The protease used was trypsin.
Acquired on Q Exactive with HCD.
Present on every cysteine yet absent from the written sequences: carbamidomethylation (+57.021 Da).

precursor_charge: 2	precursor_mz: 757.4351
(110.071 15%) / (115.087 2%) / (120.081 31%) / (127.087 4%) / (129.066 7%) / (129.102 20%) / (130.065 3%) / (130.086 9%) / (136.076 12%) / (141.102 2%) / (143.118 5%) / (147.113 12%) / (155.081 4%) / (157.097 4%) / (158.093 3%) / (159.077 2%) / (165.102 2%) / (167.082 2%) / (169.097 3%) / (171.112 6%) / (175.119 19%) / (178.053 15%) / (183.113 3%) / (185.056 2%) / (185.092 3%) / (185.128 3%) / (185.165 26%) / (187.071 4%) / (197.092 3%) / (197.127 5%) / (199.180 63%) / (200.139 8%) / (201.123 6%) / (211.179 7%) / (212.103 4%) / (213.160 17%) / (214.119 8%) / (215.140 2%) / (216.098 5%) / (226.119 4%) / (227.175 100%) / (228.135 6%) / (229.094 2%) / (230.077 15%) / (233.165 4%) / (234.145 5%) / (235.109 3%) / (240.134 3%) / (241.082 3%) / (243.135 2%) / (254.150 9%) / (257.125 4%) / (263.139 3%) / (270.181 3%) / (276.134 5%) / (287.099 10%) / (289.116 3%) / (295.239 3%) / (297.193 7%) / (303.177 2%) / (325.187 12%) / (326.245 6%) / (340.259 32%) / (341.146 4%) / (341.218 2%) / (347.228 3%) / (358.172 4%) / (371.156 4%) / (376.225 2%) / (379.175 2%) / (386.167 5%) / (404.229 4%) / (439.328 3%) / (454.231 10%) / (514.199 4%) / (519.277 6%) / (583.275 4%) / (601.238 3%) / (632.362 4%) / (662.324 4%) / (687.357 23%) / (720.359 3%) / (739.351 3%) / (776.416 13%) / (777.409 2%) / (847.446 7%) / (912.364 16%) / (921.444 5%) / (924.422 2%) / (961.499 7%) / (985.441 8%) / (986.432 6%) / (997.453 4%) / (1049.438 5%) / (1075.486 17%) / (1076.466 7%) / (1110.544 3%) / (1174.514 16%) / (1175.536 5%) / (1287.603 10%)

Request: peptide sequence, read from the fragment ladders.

From precursor m/z 757.4351 and charge 2+, the neutral mass comes to 1512.856 Da.

y ions, from the C-terminus, starting at water plus a proton (19.018):
y1 147.113: +128.095 = K
y2 234.145: +87.032 = S
y3 347.228: +113.083 = L/I
y5 519.277: +172.049 = a gap consistent with D + G
y6 632.362: +113.085 = L/I
y8 776.416: +144.054 = a gap consistent with G + S
y9 847.446: +71.030 = A
y10 961.499: +114.053 = N
Last y -> MH+ (whole peptide): 552.36 = an unread stretch

For the b series, read from the N-terminus and start from a proton (1.007):
b2 227.175: +226.168 = possibly L/I + L/I
b3 340.259: +113.084 = L/I
b4 439.328: +99.069 = V

Joining the ladders at b 439.328 and y 961.499: 114.04 = N

That gives [gap 226.168]LVNNA[gap 144.054]L[gap 172.049]LSK; these steps do not settle the rest. Any L could be I.

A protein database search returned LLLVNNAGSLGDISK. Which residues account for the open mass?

226.168 = LL (calculated 226.168)
144.054 = GS (calculated 144.053)
172.049 = GD (calculated 172.048)
Peptide mass: 1512.851 Da (calculated).

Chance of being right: 99%
Identified fragments: 129.102 = y1-18 | 130.086 = y1-17 | 147.113 = y1 | 199.180 = a2 | 216.098 = internal AGS | 227.175 = b2 | 234.145 = y2 | 326.245 = internal LLV | 340.259 = b3 | 347.228 = y3 | 439.328 = b4 | 519.277 = y5 | 632.362 = y6 | 776.416 = y8 | 847.446 = y9 | 961.499 = y10